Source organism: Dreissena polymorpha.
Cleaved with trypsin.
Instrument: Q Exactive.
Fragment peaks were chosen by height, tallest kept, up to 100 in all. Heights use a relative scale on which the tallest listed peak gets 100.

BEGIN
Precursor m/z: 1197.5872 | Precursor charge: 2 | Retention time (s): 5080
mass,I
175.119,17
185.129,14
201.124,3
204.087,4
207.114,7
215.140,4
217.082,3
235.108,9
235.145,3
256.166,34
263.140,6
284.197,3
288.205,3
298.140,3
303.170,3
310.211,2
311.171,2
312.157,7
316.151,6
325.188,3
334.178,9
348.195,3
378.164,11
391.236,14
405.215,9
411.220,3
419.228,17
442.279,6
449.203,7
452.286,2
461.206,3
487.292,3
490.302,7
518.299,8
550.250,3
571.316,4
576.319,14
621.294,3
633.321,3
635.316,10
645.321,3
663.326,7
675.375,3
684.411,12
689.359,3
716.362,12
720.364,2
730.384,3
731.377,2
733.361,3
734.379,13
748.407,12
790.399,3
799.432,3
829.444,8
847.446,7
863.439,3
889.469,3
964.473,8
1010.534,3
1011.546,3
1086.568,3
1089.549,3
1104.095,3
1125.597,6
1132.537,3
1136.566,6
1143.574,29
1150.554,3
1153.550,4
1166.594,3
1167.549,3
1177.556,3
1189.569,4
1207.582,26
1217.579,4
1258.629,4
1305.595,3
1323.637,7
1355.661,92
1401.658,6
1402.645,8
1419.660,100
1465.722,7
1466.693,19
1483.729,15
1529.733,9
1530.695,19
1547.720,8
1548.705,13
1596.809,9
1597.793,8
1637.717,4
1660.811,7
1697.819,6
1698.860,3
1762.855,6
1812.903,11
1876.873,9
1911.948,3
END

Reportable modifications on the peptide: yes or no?
Yes. Modification entry: oxidation on M18.

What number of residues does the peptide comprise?
Peptide length = 21 residues.

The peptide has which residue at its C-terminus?
Arginine (R).

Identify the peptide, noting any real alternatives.
* ALAYVDTLQPDGWTDIEM[+15.9949]ALR: 99%

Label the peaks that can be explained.
175.119  y1 +R
288.205  y2 +L
635.316  y5 +EM[+15.9949]A
748.407  y6 +I
863.439  y7 +D
964.473  y8 +T
1150.554  y9 +W
1207.582  y10 +G
1419.660  y12 +PD
1547.720  y13 +Q
1660.811  y14 +L
1876.873  y16 +DT
185.129  b2 +AL
256.166  b3 +A
419.228  b4 +Y
518.299  b5 +V
633.321  b6 +D
734.379  b7 +T
847.446  b8 +L
442.279  y4-CH4SO
730.384  y6-H2O
731.377  y6-NH3
799.432  y7-CH4SO
1132.537  y9-H2O
1143.574  y10-CH4SO
1189.569  y10-H2O
1305.595  y11-NH3
1355.661  y12-CH4SO
1401.658  y12-H2O
1402.645  y12-NH3
1483.729  y13-CH4SO
1529.733  y13-H2O
1530.695  y13-NH3
1596.809  y14-CH4SO
1911.948  y17-CH4SO
1153.550  y20-NH3^2
716.362  b7-H2O
829.444  b8-H2O
391.236  a4
490.302  a5
207.114  int AY-CO
215.140  int TL
217.082  int DT
235.108  int AY
235.145  int YV-CO
263.140  int YV
298.140  int VDT-H2O
316.151  int VDT
334.178  int AYV
348.195  int LAY
378.164  int YVD
449.203  int AYVD
461.206  int IEM[+15.9949]A

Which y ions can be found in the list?
y1, y2, y5, y6, y7, y8, y9, y10, y12, y13, y14 and y16.